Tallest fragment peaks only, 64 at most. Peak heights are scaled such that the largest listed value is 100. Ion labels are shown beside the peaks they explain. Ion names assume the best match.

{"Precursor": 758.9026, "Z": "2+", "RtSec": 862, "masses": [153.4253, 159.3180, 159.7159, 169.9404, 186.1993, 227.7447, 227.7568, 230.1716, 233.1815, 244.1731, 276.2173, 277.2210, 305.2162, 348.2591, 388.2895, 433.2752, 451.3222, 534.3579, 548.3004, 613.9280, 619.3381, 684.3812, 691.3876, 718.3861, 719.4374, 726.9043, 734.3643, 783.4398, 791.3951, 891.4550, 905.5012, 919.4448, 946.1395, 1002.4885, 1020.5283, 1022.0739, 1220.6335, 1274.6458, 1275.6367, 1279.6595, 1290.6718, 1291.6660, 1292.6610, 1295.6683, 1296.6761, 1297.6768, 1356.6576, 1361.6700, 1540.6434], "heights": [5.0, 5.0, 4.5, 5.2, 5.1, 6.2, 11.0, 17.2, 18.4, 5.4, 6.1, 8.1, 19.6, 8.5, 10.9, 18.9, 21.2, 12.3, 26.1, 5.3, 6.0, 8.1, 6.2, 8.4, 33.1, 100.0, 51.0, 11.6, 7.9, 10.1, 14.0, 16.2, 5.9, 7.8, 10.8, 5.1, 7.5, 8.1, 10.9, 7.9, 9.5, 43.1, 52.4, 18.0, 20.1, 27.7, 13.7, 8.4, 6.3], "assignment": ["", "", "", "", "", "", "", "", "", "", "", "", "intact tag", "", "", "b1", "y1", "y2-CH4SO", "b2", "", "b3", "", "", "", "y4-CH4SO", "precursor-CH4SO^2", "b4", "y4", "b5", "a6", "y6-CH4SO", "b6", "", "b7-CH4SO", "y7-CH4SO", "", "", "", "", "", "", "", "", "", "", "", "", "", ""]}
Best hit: (tmtpro)-QDADGQM(ox)K(tmtpro) (confidence 99%)
Molecular formula: C50[13C]14H107N13[15N]4O22S | Theoretical neutral mass: 1515.7848 Da | Mass error: +3.8 ppm | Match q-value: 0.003 | From protein: Rho-associated protein kinase 2 (ROCK2, O75116) | Residues: 853-860 | Organism: Homo sapiens

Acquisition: Sample species: Homo sapiens. Recorded for this sample: material: cells. Proteins were cut into peptides with trypsin. Fragmentation | HCD.